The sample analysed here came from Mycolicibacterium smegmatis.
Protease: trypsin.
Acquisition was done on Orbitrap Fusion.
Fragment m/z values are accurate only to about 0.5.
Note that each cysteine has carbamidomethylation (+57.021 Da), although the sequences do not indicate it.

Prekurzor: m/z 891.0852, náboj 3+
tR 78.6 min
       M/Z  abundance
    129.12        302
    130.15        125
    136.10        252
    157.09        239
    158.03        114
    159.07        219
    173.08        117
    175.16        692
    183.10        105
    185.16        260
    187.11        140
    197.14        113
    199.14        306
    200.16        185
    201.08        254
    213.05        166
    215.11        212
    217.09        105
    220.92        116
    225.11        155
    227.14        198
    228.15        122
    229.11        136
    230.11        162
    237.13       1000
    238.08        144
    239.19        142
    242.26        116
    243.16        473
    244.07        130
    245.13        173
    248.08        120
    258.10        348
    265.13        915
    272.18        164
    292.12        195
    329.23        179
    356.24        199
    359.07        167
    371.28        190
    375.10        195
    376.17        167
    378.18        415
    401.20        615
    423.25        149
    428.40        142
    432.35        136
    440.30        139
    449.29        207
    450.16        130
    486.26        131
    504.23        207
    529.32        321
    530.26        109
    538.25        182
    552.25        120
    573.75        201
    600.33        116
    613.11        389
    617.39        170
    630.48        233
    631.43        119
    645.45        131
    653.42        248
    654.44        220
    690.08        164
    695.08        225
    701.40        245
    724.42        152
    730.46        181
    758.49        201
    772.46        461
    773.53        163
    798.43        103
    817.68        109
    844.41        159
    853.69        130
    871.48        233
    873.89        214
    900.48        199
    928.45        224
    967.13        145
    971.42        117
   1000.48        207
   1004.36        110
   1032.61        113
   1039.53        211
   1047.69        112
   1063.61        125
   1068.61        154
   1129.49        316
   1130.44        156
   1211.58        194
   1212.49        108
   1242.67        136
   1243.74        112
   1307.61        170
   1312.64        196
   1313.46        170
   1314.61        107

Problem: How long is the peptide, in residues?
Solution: Its length is 24 residues.

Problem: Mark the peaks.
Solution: 237.13 -> a2, 265.13 -> b2, 175.16 -> y1, 401.20 -> y3, 772.46 -> y7, 378.18 -> b3, 529.32 -> y4, 1129.49 -> y10, 136.10 -> Imm-Y, 701.40 -> y6, 157.09 -> y1-H2O, 630.48 -> y5, 871.48 -> y8, 873.89 -> y16++, 449.29 -> b4, 1000.48 -> y9, 773.53 -> y7 isotope, 1130.44 -> y10 isotope, 1242.67 -> y11, 552.25 -> a5, 631.43 -> y5 isotope, 1243.74 -> y11 isotope, 530.26 -> y4 isotope

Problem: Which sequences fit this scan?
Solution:
- TYLAMCSVEGGMEIEEVAATKPER | 99%

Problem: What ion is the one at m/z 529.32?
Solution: The peak at m/z 529.32 is the ion y4, which here means the last 4 residues (KPER), charge 1+.

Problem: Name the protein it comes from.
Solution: Succinate--CoA ligase [ADP-forming] subunit beta (sucC, A0R3M4), residues 112 to 135.

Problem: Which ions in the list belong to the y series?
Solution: y1, y3, y4, y5, y6, y7, y8, y9, y10, y11 and y16.